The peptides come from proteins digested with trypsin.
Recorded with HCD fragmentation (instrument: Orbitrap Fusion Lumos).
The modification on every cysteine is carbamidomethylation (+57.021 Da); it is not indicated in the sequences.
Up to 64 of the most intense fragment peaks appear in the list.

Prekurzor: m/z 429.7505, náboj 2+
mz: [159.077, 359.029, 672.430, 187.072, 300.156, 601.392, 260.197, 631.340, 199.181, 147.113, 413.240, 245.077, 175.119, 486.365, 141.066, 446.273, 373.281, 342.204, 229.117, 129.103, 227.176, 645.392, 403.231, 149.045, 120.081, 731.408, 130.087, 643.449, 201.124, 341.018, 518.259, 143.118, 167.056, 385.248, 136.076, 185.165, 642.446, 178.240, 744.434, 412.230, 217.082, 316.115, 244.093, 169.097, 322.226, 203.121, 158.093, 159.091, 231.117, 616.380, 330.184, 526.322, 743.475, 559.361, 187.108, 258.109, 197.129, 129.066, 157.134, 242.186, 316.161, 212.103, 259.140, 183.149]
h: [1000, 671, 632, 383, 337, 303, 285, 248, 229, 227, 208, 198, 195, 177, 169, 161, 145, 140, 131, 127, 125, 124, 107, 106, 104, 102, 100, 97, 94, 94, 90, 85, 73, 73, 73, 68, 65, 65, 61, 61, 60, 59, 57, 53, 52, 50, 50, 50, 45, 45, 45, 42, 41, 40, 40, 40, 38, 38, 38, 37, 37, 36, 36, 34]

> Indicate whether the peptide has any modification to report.
None.

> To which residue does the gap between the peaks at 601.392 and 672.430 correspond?
The gap is 71.038, which matches alanine (A), residue mass 71.037.

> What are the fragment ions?
147.113 -> y1; 260.197 -> y2; 373.281 -> y3; 486.365 -> y4; 601.392 -> y5; 672.430 -> y6; 187.072 -> b2; 258.109 -> b3; 129.103 -> y1-H2O; 130.087 -> y1-NH3; 242.186 -> y2-H2O; 159.077 -> a2; 300.156 -> int ADL; 342.204 -> int DLL; 413.240 -> int ADLL

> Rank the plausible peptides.
DAADLLLK
Estimated confidence: 99%

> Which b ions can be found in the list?
b2 and b3.